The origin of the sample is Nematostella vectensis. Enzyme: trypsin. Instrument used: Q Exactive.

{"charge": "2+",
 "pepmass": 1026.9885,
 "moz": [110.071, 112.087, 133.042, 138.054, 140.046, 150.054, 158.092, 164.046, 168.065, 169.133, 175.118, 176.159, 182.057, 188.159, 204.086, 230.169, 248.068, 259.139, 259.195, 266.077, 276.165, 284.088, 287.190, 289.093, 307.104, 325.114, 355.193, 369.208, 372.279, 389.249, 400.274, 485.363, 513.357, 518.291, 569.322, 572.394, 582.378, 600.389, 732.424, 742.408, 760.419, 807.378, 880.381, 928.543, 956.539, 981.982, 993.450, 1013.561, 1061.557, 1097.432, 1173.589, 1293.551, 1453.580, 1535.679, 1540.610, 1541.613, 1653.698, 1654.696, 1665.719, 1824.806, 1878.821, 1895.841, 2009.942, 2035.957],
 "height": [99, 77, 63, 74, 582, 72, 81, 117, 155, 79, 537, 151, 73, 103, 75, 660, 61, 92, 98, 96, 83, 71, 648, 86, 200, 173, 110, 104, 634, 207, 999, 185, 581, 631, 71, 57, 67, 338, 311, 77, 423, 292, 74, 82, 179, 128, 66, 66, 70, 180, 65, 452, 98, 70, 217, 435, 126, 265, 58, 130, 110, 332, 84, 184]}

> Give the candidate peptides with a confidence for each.
(+229.16)-GIISC(+57.02)PVGC(+57.02)SC(+57.02)DELTR - 99%

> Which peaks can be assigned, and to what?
[(112.087, "immonium R-NH3"), (133.042, "immonium C(cam)"), (158.092, "y1-NH3"), (175.118, "y1"), (230.169, "whole tag"), (248.068, "internal SC(+57.02)"), (259.139, "y2-NH3"), (259.195, "a1"), (276.165, "y2"), (287.190, "b1"), (372.279, "a2"), (389.249, "y3"), (400.274, "b2"), (485.363, "a3"), (513.357, "b3"), (518.291, "y4"), (572.394, "a4"), (582.378, "b4-H2O"), (600.389, "b4"), (732.424, "a5"), (742.408, "b5-H2O"), (760.419, "b5"), (880.381, "y7"), (928.543, "a7"), (956.539, "b7"), (1013.561, "b8"), (1097.432, "y9"), (1173.589, "b9"), (1293.551, "y11"), (1453.580, "y12"), (1535.679, "b12"), (1540.610, "y13"), (1653.698, "y14")]

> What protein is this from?
Beta-hexosaminidase (NEMVEDRAFT_v1g248668, A7T3N0), residues 503 to 518.

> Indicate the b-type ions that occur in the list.
b1, b2, b3, b4, b5, b7, b8, b9 and b12.